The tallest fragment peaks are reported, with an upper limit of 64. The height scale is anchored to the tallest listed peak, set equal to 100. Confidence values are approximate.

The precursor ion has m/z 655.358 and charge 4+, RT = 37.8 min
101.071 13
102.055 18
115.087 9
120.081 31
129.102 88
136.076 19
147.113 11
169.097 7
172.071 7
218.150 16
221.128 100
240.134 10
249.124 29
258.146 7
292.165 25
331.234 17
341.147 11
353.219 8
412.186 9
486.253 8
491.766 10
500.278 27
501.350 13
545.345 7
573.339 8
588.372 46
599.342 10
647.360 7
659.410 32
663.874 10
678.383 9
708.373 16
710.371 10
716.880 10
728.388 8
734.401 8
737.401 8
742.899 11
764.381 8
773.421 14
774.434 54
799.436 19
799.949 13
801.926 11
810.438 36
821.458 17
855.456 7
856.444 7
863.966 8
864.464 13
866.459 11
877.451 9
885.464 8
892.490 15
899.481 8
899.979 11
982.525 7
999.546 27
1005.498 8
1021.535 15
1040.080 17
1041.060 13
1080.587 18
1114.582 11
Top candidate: TFYKPALAELEKLDPQDASGILAK
Estimated confidence: 99%
Formula: C120H192N28O37
Monoisotopic mass: 2617.4003 Da
Matched intensity: 80%
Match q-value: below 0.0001
Protein match: Thioredoxin domain-containing protein (Amuc_1484, B2UL33)
Residues: 181-204
Protein's organism: Akkermansia muciniphila
Neutral mass: 2617.403 Da
Order not fixed by the main ion series: T1-F2, P5-A6, K12-L13, P15-Q16, S19-I21
Ion assignments: immonium Q (101.071), immonium E (102.055), immonium F (120.081), y1-H2O+ (129.102), immonium Y (136.076), y1+ (147.113), int. PA (169.097), y2+ (218.150), a2+ (221.128), int. EK-H2O (240.134), b2+ (249.124), int. EK (258.146), int. YK (292.165), y3+ (331.234), int. DPQ (341.147), int. PALA (353.219), b3+ (412.186), int. EKLD (486.253), y10-NH3++ (491.766), y10++ (500.278), y6+ (588.372), y7+ (659.410), y13++ (678.383), b6+ (708.373), y14++ (742.899), y8+ (774.434), y15++ (799.436), b14-NH3++ (801.926), b14++ (810.438), b7+ (821.458), y16-NH3++ (855.456), y16++ (863.966), y16++ isotope (864.464), y9-NH3+ (885.464), b8+ (892.490), y17++ (899.481), y17++ isotope (899.979), y10-NH3+ (982.525), y10+ (999.546), b9+ (1021.535), y20++ (1040.080), y11+ (1114.582)

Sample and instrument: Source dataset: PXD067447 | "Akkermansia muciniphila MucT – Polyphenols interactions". The sample under study is from Akkermansia muciniphila ATCC BAA-835. Experimental condition: strain: MucT (ATCC BAA-835); material: cells; medium: basal medium; treatment: vehicle control; time: 12 h. Digestion protease: trypsin. Setup: Orbitrap Exploris 480, HCD.